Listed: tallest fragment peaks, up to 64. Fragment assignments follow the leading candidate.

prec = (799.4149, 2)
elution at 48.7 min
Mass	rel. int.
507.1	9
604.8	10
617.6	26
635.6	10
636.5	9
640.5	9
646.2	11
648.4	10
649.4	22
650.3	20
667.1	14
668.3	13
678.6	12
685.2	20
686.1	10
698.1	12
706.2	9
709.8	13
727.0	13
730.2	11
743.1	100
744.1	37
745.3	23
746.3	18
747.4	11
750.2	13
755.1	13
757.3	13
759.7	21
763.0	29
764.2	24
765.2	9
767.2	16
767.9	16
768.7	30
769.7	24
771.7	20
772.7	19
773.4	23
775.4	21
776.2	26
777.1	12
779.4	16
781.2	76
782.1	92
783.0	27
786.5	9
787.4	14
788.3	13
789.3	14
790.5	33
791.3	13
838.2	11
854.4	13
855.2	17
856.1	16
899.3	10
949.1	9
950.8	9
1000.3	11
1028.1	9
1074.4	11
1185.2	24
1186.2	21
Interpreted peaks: 646.2: y6; 743.1: y7 +P; 1000.3: y9 +EQ; 1185.2: y11 +GQ; 727.0: b6; 855.2: b7 +Q; 838.2: b7-NH3; 790.5: precursor-H2O++; 744.1: y7 iso1; 1186.2: y11 iso1
Candidate sequences:
  WLIGQEQPPESVSK [very likely]
Modified residues: none
Elemental formula: C72H112N18O23
Calculated mass: 1596.8148 Da
Error: +0.3 ppm
Bonds covered: 5 of 13
Measured neutral mass: 1596.815 Da
Residues whose order the peaks leave open: W1-I3, G4-Q5, P9-K14

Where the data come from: Digestion enzyme: trypsin. Dissociation method: CID. MS2 resolution: low (0.5 m/z tolerance).